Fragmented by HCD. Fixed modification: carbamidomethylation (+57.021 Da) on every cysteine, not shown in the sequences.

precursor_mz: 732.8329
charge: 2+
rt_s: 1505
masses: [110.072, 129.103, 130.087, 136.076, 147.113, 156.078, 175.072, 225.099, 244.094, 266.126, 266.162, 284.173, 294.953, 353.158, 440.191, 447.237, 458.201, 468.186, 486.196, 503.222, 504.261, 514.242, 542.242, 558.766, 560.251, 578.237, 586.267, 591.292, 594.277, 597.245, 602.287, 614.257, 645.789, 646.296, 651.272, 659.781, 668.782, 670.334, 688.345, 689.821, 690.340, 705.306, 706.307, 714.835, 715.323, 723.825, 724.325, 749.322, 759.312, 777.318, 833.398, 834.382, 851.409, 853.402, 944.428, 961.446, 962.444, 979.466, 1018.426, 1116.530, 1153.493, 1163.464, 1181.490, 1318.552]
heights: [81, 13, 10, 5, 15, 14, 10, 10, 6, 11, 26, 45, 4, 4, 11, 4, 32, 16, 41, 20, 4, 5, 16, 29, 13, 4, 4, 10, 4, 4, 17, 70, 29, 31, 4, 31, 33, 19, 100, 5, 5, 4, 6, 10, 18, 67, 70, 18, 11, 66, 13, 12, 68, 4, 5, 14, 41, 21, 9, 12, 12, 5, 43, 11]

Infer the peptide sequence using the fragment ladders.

The neutral mass calculated from the precursor m/z 732.8329 and charge 2+ is 1463.651 Da.

y series, C-terminal end first, starting from the mass of water plus a proton (19.018):
y1 147.113: +128.095 = K
y2 284.173: +137.060 = H
y3 447.237: +163.064 = Y
y4 504.261: +57.024 = G
y5 591.292: +87.031 = S
y6 688.345: +97.053 = P
y7 851.409: +163.064 = Y
y8 979.466: +128.057 = Q
y9 1116.530: +137.064 = H
The whole peptide (MH+) lies 348.13 above the last y ion, matching a stretch that the mass alone does not identify

b series | from N-terminus | start H+ (1.007):
b2 175.072: +174.065 = tentatively S + S
b? 486.196: +311.124 = a stretch that the mass alone does not identify
b? 614.257: +128.061 = Q
b? 777.318: +163.061 = Y
b? 1018.426: +241.108 = a stretch that the mass alone does not identify
b? 1181.490: +163.064 = Y
b? 1318.552: +137.062 = H
Spacing between the final b ion and MH+ minus water: 128.10 = K

The complement of y 1116.530 lies 174.06 from b 175.072: tentatively S + S

What the steps support is {174.065}{174.06}HQYPSGYHK; they leave the rest open.

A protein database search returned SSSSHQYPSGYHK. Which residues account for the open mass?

SS weighs 174.064, for the gap of 174.065.
SS weighs 174.064, for the gap of 174.06.
Total: 1463.643 Da calculated, 1463.651 Da from the precursor.

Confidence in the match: 0.99
Ions assigned: {"immonium H": 110.07, "y1-H2O": 129.10, "y1-NH3": 130.09, "immonium Y": 136.08, "y1": 147.11, "b2": 175.07, "int(SH)": 225.10, "b3-H2O": 244.09, "int(HQ)": 266.13, "y2-H2O": 266.16, "y2": 284.17, "int(SHQ)": 353.16, "int(SSHQ)": 440.19, "y3": 447.24, "a5": 458.20, "b5-H2O": 468.19, "b5": 486.20, "y4": 504.26, "int(PSGYH)": 542.24, "y9++": 558.77, "y5": 591.29, "y10++": 602.29, "b6": 614.26, "b12-NH3++": 651.27, "b12++": 659.78, "y6-H2O": 670.33, "y6": 688.35, "prec-H2O++": 723.83, "prec-NH3++": 724.33, "a7": 749.32, "b7-H2O": 759.31, "b7": 777.32, "y7-H2O": 833.40, "y7-NH3": 834.38, "y7": 851.41, "y8-NH3": 962.44, "y8": 979.47, "b10": 1018.43, "y9": 1116.53, "a11": 1153.49, "b11": 1181.49, "b12": 1318.55}